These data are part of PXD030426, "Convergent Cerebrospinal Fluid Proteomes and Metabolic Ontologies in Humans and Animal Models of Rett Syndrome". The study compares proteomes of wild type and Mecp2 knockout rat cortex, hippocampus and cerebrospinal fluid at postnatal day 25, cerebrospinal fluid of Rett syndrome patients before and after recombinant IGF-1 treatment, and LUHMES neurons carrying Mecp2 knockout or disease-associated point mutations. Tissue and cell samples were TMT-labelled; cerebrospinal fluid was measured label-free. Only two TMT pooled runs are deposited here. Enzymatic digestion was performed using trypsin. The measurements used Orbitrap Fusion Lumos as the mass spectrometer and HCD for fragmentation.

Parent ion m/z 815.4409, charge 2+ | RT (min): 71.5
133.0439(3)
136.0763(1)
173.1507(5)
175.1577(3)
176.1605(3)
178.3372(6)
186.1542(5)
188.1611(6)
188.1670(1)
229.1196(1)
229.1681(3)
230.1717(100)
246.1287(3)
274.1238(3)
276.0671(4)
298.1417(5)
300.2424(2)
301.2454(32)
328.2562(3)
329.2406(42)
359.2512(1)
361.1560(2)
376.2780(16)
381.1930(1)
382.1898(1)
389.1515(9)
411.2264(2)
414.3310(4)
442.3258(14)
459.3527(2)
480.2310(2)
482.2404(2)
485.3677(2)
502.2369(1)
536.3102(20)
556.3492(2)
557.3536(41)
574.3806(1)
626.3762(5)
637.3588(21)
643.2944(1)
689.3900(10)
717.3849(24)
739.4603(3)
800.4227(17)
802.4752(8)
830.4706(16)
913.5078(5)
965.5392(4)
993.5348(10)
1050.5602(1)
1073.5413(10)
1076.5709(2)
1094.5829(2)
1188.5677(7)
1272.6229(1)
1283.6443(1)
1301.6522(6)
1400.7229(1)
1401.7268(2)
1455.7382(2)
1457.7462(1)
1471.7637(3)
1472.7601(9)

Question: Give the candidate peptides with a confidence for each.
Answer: [TMT6plex]-VIDC[Carbamidomethyl]LYTC[Carbamidomethyl]K[TMT6plex], probability 0.99

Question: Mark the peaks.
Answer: 376.2780 y1 | 536.3102 y2 | 637.3588 y3 | 800.4227 y4 | 913.5078 y5 | 1073.5413 y6 | 1188.5677 y7 | 1301.6522 y8 | 329.2406 b1 | 442.3258 b2 | 557.3536 b3 | 717.3849 b4 | 830.4706 b5 | 993.5348 b6 | 1094.5829 b7 | 359.2512 y1-NH3 | 1283.6443 y8-H2O | 1076.5709 b7-H2O | 301.2454 a1 | 414.3310 a2 | 689.3900 a4 | 802.4752 a5 | 965.5392 a6 | 229.1196 int(ID) | 246.1287 int(C[Carbamidomethyl]L-CO) | 274.1238 int(C[Carbamidomethyl]L) | 276.0671 int(DC[Carbamidomethyl]) | 389.1515 int(IDC[Carbamidomethyl]) | 502.2369 int(IDC[Carbamidomethyl]L) | 133.0439 immonium C(cam) | 136.0763 immonium Y | 230.1717 intact tag

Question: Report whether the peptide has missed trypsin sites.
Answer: None were missed.

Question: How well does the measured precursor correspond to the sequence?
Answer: From the calculated m/z, 815.4409, an error of 0.0 ppm follows.

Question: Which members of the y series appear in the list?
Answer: y1, y2, y3, y4, y5, y6, y7 and y8.

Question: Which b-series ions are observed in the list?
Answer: b1, b2, b3, b4, b5, b6 and b7.